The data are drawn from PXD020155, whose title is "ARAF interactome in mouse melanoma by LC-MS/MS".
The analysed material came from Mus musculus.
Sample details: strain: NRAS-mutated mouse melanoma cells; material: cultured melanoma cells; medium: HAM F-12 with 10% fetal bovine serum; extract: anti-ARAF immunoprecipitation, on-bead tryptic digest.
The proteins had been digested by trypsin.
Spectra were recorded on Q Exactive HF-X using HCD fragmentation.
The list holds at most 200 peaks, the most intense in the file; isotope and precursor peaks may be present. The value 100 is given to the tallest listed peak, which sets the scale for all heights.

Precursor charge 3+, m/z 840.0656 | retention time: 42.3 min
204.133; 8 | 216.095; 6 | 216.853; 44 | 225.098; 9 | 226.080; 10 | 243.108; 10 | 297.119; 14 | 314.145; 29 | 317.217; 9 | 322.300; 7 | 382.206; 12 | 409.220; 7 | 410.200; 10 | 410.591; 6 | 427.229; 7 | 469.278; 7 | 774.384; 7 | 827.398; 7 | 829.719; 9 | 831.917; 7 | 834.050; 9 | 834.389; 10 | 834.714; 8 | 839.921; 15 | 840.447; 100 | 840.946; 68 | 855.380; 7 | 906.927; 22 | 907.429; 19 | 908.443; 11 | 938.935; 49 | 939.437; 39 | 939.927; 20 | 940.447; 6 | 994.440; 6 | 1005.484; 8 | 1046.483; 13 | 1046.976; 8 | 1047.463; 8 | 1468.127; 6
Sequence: QNAISQPASGSTFSHHSM[Oxidation]VSMLGK
Confidence: leaning, 75%
Competing matches: QNAISQPASGSTFSHHSMVSM[Oxidation]LGK - doubtful, 15%
The doubt is over which residue is modified.
Observed mass: 2517.175 Da
Assignments for the first candidate:
204.133: y2
225.098: b2-H2O
226.080: b2-NH3
243.108: b2
297.119: b3-NH3
314.145: b3
317.217: y3
409.220: b4-H2O
410.200: b4-NH3
427.229: b4
938.935: y18++
939.437: y18++ isotope
1005.484: y9
1046.483: y20++
1046.976: y20++ isotope